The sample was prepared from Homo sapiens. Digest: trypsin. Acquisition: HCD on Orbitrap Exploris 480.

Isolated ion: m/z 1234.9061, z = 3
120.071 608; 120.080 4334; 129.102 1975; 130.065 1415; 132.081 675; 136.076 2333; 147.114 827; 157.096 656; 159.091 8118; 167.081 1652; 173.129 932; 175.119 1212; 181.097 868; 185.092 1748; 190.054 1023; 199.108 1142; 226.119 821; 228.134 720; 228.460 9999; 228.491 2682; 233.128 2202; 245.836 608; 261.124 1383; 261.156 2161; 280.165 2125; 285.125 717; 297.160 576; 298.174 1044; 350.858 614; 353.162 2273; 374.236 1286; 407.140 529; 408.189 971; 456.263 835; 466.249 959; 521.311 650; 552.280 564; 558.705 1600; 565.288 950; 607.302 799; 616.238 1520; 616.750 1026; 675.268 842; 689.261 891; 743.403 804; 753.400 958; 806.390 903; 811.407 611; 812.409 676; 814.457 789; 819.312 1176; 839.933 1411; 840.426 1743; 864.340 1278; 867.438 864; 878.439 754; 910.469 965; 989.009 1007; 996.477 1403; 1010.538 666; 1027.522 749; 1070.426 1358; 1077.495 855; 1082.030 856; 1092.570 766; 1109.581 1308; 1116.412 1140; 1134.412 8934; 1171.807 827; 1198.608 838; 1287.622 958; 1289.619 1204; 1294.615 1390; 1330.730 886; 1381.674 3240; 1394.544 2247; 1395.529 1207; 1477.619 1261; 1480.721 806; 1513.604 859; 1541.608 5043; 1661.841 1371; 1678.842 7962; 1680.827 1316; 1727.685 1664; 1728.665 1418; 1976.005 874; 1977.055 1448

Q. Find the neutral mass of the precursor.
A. 3701.696 Da, which is the difference m/z − 1.00728 multiplied by 3.

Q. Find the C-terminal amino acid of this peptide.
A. Lysine [K].

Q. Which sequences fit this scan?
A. [+42.0106]-M[+15.9949]EESHFNSNPYFWPSIPTVSGQIENTMFINK
P(correct): 0.99

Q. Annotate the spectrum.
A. y1 = 147.114; y2 = 261.156; y3 = 374.236; y4 = 521.311; y6 = 753.400; y7 = 867.438; y8 = 996.477; y9 = 1109.581; y12 = 1381.674; y13 = 1480.721; y15 = 1678.842; y15²⁺ = 839.933; y18 = 1976.005; b1 = 190.054; b6 = 819.312; b9 = 1134.412; b10²⁺ = 616.238; b11 = 1394.544; b12 = 1541.608; b13 = 1727.685; b13²⁺ = 864.340; y1-H2O = 129.102; y15-NH3 = 1661.841; b9-H2O = 1116.412; b9-H2O²⁺ = 558.705; b11-NH3²⁺ = 689.261; a12 = 1513.604; int. PS-CO = 157.096; int. PS-H2O = 167.081; int. PT-H2O = 181.097; int. PS = 185.092; int. PT = 199.108; int. IN = 228.134; int. PY-CO = 233.128; int. PY = 261.124; int. PSI-H2O = 280.165; int. PSI = 298.174; int. PYF = 408.189; imm. F = 120.080; imm. Y = 136.076; imm. W = 159.091

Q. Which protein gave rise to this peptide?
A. Zinc finger protein 384 (ZNF384, Q8TF68), residues 1 to 31.